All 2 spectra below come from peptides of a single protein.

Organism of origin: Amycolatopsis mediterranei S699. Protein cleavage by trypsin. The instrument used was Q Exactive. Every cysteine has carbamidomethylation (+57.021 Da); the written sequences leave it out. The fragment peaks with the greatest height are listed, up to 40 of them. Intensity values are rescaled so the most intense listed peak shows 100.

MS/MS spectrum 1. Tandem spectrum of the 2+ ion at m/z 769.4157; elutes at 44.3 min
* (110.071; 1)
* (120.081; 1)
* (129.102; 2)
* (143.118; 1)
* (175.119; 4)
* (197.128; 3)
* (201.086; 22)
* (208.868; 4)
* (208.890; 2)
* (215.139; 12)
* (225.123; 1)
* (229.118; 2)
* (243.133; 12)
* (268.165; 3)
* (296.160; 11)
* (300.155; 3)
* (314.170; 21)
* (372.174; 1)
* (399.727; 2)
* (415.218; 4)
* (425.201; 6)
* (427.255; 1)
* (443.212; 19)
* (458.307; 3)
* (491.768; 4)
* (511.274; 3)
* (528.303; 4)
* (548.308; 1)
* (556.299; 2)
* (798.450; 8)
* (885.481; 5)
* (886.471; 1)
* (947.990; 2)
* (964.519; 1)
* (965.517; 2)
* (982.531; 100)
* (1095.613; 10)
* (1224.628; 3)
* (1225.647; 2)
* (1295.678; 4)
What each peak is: y(1) +R at 175.12, y(4) +VAL at 458.31, y(7) +PNE at 798.45, y(7)++ at 399.73, y(8) +S at 885.48, y(9) +P at 982.53, y(9)++ at 491.77, y(10) +L at 1095.61, y(10)++ at 548.31, b(2) +EI at 243.13, b(3) +A at 314.17, b(4) +E at 443.21, b(5) +L at 556.30, y(9)-H2O at 964.52, b(2)-H2O at 225.12, b(3)-H2O at 296.16, b(4)-H2O at 425.20, a(2) at 215.14, a(4) at 415.22, a(5) at 528.30, internal-AE at 201.09, internal-EV at 229.12, internal-EVA at 300.16, internal-IAEL at 427.26, y(9)-H2O isotope at 965.52
Suggested sequence: EIAELPSPNEVALR
Posterior probability: 0.99

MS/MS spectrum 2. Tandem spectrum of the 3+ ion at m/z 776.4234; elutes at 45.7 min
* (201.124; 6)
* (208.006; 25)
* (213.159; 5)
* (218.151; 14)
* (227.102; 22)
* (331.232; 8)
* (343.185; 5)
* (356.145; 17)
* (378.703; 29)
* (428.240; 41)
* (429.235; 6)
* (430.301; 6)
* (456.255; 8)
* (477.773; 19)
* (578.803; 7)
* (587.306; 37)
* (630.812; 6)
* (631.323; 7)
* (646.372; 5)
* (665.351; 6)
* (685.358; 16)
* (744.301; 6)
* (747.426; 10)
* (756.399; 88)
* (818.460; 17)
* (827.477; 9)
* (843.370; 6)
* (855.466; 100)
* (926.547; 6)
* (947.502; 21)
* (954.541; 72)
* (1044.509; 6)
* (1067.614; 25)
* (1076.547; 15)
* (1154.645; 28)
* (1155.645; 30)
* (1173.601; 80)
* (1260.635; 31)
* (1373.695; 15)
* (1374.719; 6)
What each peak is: y(2) +AK at 218.15, y(3) +I at 331.23, y(4) +V at 430.30, y(6) +SE at 646.37, y(7) +T at 747.43, y(8) +A at 818.46, y(9) +E at 947.50, y(10) +E at 1076.55, y(11) +P at 1173.60, y(11)++ at 587.31, y(12) +S at 1260.64, y(12)++ at 630.81, y(13) +L at 1373.70, b(4) at 456.26, b(7) +TGA at 685.36, b(7)++ at 343.19, b(8) +A at 756.40, b(8)++ at 378.70, b(9) +V at 855.47, b(9)++ at 428.24, b(10) +V at 954.54, b(10)++ at 477.77, b(11) +L at 1067.61, b(12) +S at 1154.65, y(2)-NH3 at 201.12, a(9) at 827.48, internal-VL at 213.16, internal-PE at 227.10, internal-PEE at 356.15, internal-SEVI at 429.24, b(12) isotope at 1155.65
Suggested sequence: RLADTGAAVVLSPEEATSEVIAK
Posterior probability: 0.99

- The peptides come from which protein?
  DNTP-hexose glycosyl transferase (RAM_03265, A0A9R0NR83).

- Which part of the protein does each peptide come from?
  RLADTGAAVVLSPEEATSEVIAK (338-360), EIAELPSPNEVALR (381-394).

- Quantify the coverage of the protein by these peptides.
  Residue count: 37 covered of 403 total (9%).